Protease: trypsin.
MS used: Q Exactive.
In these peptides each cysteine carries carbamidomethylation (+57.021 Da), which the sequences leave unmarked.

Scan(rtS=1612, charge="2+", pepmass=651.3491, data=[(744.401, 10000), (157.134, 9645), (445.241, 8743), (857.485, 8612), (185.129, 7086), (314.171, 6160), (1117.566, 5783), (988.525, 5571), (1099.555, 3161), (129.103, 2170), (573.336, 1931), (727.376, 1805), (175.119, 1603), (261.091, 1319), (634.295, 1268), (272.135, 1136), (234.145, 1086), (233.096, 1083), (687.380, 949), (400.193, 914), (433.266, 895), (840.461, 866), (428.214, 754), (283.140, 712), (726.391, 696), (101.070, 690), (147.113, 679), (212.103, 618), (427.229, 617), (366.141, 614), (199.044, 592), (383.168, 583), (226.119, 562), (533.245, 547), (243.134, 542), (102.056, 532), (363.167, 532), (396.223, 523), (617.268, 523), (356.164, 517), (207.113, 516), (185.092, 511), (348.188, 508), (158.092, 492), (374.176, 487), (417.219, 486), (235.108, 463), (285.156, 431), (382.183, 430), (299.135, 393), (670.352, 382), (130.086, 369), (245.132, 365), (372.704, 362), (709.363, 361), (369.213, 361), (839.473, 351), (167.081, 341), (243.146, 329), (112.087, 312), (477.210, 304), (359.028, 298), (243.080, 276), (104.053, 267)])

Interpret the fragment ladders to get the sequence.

Precursor at m/z 651.3491 and 2+, hence neutral mass 1300.684 Da.

y ions in order from the C-terminus, measured from water plus a proton (19.018):
y1 147.113: +128.095 = K
y2 234.145: +87.032 = S
y3 348.188: +114.043 = N
y4 445.241: +97.053 = P
y5 573.336: +128.095 = K
y6 687.380: +114.044 = N
y7 744.401: +57.021 = G
y8 857.485: +113.084 = L/I
y9 988.525: +131.040 = M
y10 1117.566: +129.041 = E
MH+ minus the last y ion: 184.12 = a gap that may be A + L/I (this step gives no order)

Take a proton (1.007) as the start and read the b series from the N-terminus:
b2 185.129: +184.122 = a gap that may be A + L/I (this step gives no order)
b3 314.171: +129.042 = E

From these steps alone: (184.122 Da)EMLGNKPNSK. Read L as L or I.

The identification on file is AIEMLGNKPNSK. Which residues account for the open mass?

The gap of 184.122 is AI, calculated 184.121.
Whole peptide: calculated 1300.681 Da, measured 1300.684.

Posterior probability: 99%
Peak annotations:
  102.056 imm(E)
  104.053 imm(M)
  129.103 y1-H2O+
  130.086 y1-NH3+
  147.113 y1+
  157.134 a2+
  185.129 b2+
  212.103 int. PN
  233.096 int. EM-CO
  234.145 y2+
  243.080 int. EM-H2O
  243.134 int. IE
  243.146 int. NK
  245.132 int. ML
  261.091 int. EM
  285.156 int. LGN
  299.135 int. PNS
  314.171 b3+
  348.188 y3+
  356.164 int. IEM-H2O
  372.704 y7++
  374.176 int. IEM
  427.229 y4-H2O+
  428.214 y4-NH3+
  445.241 y4+
  573.336 y5+
  670.352 y6-NH3+
  687.380 y6+
  726.391 y7-H2O+
  727.376 y7-NH3+
  744.401 y7+
  839.473 y8-H2O+
  840.461 y8-NH3+
  857.485 y8+
  988.525 y9+
  1099.555 y10-H2O+
  1117.566 y10+